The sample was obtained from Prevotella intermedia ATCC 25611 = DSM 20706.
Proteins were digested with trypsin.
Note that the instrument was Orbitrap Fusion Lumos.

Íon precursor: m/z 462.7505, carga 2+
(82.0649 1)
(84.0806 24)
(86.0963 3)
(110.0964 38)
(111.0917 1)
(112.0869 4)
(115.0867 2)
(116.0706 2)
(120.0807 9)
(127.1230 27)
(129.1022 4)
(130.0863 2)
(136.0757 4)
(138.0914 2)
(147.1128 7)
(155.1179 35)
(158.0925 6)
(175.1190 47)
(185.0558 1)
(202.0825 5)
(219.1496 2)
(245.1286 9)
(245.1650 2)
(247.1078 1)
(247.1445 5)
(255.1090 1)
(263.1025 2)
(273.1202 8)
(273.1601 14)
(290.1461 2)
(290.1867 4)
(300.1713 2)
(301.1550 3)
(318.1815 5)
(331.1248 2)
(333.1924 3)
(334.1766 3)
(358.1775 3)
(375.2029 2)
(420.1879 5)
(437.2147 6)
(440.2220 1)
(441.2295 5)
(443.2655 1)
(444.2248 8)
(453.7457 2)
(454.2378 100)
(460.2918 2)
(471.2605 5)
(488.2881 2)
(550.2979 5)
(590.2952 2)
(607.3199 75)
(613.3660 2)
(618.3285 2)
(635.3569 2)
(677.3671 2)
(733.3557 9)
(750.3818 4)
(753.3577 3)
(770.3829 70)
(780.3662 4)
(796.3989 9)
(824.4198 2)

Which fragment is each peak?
{"y1 +R": 175.1190, "y2 +D": 290.1461, "y3 +F": 437.2147, "y4 +L": 550.2979, "y5 +G": 607.3199, "y6 +Y": 770.3829, "b1 +[+26.0157]-K": 155.1179, "b2 +Y": 318.1815, "b3 +G": 375.2029, "b4 +L": 488.2881, "b5 +F": 635.3569, "b6 +D": 750.3818, "y1-NH3": 158.0925, "y2-NH3": 273.1202, "y3-NH3": 420.1879, "y5-NH3": 590.2952, "y6-NH3": 753.3577, "b2-H2O": 300.1713, "b2-NH3": 301.1550, "b3-NH3": 358.1775, "b4-NH3": 471.2605, "b5-NH3": 618.3285, "b6-NH3": 733.3557, "a1": 127.1230, "a2": 290.1867, "a4": 460.2918, "parent-H2O++": 453.7457, "parent-NH3++": 454.2378, "int FD": 263.1025, "int YGL": 334.1766, "imm K-NH3": 84.0806, "imm L/I": 86.0963, "imm R-NH3": 112.0869, "imm F": 120.0807, "imm Y": 136.0757}

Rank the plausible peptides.
[+26.0157]-KYGLFDR (0.90)

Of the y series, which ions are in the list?
y1, y2, y3, y4, y5 and y6.

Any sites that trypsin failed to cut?
Total missed: 1 (after K1).

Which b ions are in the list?
b1, b2, b3, b4, b5 and b6.

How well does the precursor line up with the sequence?
The calculated value is m/z 462.7505, and the resulting error is -0.1 ppm.